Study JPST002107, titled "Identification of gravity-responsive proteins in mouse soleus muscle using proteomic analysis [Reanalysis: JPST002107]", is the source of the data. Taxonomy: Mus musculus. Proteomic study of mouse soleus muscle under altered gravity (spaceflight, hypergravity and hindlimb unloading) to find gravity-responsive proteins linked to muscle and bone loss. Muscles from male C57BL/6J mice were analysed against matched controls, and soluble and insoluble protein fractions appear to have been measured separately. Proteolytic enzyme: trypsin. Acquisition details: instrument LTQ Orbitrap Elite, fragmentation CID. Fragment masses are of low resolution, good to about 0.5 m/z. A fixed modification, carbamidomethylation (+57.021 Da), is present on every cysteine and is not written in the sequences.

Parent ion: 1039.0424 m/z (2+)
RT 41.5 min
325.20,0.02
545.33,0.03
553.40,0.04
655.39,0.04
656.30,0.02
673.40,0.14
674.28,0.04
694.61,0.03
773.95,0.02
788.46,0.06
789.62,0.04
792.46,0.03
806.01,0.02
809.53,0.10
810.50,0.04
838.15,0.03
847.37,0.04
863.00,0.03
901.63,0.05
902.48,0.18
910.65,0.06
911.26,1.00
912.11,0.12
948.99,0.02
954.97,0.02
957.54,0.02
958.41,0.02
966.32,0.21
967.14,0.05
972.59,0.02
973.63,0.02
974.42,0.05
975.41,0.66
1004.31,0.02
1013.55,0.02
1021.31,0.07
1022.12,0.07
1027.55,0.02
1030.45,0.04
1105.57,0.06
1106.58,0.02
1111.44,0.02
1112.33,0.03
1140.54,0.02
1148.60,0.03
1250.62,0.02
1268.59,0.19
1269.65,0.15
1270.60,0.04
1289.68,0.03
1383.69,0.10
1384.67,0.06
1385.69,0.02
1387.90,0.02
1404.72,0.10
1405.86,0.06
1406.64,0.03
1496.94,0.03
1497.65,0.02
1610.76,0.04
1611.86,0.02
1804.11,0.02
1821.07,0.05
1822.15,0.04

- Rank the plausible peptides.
    KKPLNIDYMGEDQLREK [firm, 99%]

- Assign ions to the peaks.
  545.33	y4
655.39	y5-H2O
656.30	y5-H2O 13C
673.40	y5
674.28	y5 13C
694.61	b6
788.46	y6
792.46	b7-NH3
806.01	y13++
809.53	b7
810.50	b7 13C
911.26	y15++
957.54	y8-NH3
966.32	b16++ or y16-H2O++
972.59	b8
974.42	y8
975.41	y16++
1105.57	y9
1106.58	y9 13C
1250.62	y10-H2O
1268.59	y10
1269.65	y10 13C
1289.68	b11
1383.69	y11
1384.67	y11 13C
1404.72	b12
1405.86	b12 13C
1610.76	y13
1611.86	y13 13C

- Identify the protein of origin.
  Troponin T, slow skeletal muscle (Tnnt1, O88346), residues 190 to 206.

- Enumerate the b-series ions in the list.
  b6, b7, b8, b11 and b12.

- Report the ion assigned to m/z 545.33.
  mz=545.33; ion=y4; description=the last 4 residues (LREK), charge 1+

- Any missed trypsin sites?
  Cleavage did not occur after K1 and R15; the total is 2.